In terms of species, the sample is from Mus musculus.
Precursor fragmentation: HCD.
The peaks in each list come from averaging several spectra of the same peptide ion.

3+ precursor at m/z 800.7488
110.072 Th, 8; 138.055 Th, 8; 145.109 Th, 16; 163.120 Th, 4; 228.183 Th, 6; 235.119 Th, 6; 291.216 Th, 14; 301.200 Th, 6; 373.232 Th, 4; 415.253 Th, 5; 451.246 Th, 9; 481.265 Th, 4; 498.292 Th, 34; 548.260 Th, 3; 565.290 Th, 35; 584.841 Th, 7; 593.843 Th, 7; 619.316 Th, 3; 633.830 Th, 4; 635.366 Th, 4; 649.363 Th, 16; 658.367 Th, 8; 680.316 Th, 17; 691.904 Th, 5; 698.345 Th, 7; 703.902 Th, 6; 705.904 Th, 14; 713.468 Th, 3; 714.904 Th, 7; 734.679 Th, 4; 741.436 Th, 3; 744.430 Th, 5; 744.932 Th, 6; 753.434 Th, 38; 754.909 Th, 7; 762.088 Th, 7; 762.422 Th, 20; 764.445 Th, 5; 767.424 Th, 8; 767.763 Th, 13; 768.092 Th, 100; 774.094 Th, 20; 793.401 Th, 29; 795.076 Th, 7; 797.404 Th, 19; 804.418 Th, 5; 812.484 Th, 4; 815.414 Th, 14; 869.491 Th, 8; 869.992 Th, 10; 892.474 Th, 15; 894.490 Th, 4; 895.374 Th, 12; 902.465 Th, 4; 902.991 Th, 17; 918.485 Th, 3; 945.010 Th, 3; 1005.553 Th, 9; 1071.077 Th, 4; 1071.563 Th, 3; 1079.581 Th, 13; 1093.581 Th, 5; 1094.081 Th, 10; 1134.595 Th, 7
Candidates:
1) (+144.10)-NRT(+79.97)PSDVK(+144.10)ELVLDNC(+57.02)K(+144.10)	95%
PTMs: an iTRAQ 4-plex tag on the N-terminus, phosphorylation on T3, an iTRAQ 4-plex tag on K8, carbamidomethylation on C15 and an iTRAQ 4-plex tag on K16
Molecular formula: C90[13C]9H171N27[15N]3O34PS
Theoretical neutral mass: 2399.2245 Da
Explained intensity: 67%
Species: Mus musculus
Order not fixed by the main ion series: P4-D6
Explained peaks: 768.092 -> p-H3PO4^3+, 753.434 -> y10^2+, 565.290 -> y3, 498.292 -> b3-H3PO4, 793.401 -> y5, 797.404 -> b6-H3PO4, 680.316 -> y4, 902.991 -> y13^2+, 649.363 -> b9-H3PO4^2+, 145.109 -> whole tag, 892.474 -> y6, 705.904 -> b10-H3PO4^2+, 291.216 -> y1, 895.374 -> b6, 869.992 -> b13-H3PO4^2+ isotope, 1005.553 -> y7, 451.246 -> y2, 869.491 -> b13-H3PO4^2+, 584.841 -> b8-H3PO4^2+, 698.345 -> b9^2+, 795.076 -> p-NH3^3+, 1134.595 -> y8, 744.932 -> y10-NH3^2+, 703.902 -> y9^2+, 744.430 -> y10-H2O^2+, 415.253 -> b2, 804.418 -> b11^2+, 633.830 -> b8^2+, 548.260 -> y3-NH3, 918.485 -> b13^2+, 1071.563 -> y15^2+